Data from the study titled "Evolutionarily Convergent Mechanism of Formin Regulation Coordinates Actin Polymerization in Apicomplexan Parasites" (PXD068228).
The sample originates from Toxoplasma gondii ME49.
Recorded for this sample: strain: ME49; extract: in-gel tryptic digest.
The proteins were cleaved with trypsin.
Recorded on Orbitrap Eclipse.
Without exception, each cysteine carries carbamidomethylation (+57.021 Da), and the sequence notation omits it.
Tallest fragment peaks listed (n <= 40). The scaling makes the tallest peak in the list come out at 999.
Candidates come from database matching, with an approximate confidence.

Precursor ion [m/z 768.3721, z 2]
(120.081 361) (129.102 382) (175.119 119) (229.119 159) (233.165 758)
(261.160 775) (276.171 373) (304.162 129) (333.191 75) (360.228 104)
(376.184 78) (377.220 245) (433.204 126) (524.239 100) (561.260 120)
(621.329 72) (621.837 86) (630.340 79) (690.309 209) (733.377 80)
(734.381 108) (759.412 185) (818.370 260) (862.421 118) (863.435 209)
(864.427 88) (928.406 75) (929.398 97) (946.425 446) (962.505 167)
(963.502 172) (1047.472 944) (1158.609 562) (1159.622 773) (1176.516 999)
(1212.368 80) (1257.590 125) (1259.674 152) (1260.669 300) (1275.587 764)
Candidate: FLVETQQEQEER
Estimated probability: 99%
Modified residues: none
Mass error: +2.1 ppm
Cleavages seen: 10 of 11
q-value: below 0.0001
Neutral mass: 1534.730 Da
Peak annotations: y1 at 175.119 | y2 at 304.162 | y3 at 433.204 | y4 at 561.260 | y5 at 690.309 | y6 at 818.370 | y7 at 946.425 | y8 at 1047.472 | y8++ at 524.239 | y9 at 1176.516 | y10 at 1275.587 | b2 at 261.160 | b3 at 360.228 | y7-H2O at 928.406 | y7-NH3 at 929.398 | a2 at 233.165 | int. VE at 229.119 | immonium F at 120.081